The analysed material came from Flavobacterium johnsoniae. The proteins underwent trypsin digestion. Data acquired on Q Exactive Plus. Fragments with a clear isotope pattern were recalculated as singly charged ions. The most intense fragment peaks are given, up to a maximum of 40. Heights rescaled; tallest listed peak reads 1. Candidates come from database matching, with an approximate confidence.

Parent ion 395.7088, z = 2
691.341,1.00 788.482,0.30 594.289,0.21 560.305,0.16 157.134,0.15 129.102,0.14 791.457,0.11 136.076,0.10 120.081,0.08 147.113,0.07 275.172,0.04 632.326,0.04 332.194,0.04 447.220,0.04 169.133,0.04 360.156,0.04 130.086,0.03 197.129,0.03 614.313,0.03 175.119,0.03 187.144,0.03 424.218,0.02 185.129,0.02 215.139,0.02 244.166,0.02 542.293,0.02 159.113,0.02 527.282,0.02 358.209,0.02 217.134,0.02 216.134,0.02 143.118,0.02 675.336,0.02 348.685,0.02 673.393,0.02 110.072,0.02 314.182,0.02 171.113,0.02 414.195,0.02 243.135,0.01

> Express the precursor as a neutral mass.
Mass (neutral) 789.403 Da, computed as (m/z − 1.00728) × 2.

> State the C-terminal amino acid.
Lysine, K.

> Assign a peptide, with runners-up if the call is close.
VPFDQGK
Posterior probability: 98%

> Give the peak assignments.
120.081	imm(F)
129.102	y(1)-H2O
130.086	y(1)-NH3
147.113	y(1)
169.133	a(2)
197.129	b(2)
314.182	y(3)-H2O
332.194	y(3)
360.156	internal PFD
447.220	y(4)
594.289	y(5)
691.341	y(6)